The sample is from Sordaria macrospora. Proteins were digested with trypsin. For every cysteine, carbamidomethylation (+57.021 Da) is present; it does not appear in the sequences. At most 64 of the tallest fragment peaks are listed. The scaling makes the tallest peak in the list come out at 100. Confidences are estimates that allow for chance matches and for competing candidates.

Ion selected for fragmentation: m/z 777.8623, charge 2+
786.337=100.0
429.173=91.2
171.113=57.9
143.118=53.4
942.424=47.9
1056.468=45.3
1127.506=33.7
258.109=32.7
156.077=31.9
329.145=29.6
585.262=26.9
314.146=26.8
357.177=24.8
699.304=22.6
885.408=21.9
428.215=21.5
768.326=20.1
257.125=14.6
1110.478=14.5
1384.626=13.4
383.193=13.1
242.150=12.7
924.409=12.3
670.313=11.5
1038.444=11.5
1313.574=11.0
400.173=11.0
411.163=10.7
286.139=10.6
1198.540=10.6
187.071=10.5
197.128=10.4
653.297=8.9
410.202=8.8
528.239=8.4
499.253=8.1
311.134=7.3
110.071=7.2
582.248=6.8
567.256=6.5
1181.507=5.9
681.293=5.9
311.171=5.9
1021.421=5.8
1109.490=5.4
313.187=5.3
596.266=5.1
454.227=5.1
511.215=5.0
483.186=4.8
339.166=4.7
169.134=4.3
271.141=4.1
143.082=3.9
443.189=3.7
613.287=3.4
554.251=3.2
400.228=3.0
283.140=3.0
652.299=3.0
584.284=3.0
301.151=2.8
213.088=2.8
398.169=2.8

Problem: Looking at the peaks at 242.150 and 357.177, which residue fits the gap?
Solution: Between the peaks lies a gap of 115.027, matching aspartate (D), for which the residue mass is 115.027.

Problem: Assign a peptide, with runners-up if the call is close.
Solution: AVADAANGVSNGVN(+0.98)GTH, almost certain

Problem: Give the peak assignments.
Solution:
110.071,Imm-H
143.082,int. AA
143.118,a2
156.077,y1
171.113,b2
187.071,int. AD
242.150,b3
257.125,y2
258.109,int. ADA
271.141,int. NGV
283.140,int. VSN-H2O
286.139,int. VAD
301.151,int. VSN
314.146,y3
329.145,int. ADAA
339.166,b4-H2O
357.177,b4
410.202,b5-H2O
411.163,y4-H2O
428.215,b5
429.173,y4
499.253,b6
511.215,y5-NH3
528.239,y5
567.256,y6-H2O
585.262,y6
596.266,b7-NH3
613.287,b7
652.299,b8-H2O
653.297,b8-NH3
670.313,b8
681.293,y7-H2O
699.304,y7
768.326,y8-H2O
786.337,y8
885.408,y9
924.409,y10-H2O
942.424,y10
1038.444,y11-H2O
1056.468,y11
1109.490,y12-H2O
1110.478,y12-NH3
1127.506,y12
1181.507,y13-NH3
1198.540,y13
1313.574,y14
1384.626,y15

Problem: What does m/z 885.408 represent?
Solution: Ion: y9. m/z: 885.408. Corresponds to the last 9 residues (VSNGVNGTH), charge 1+.

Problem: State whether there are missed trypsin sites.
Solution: Count: 0.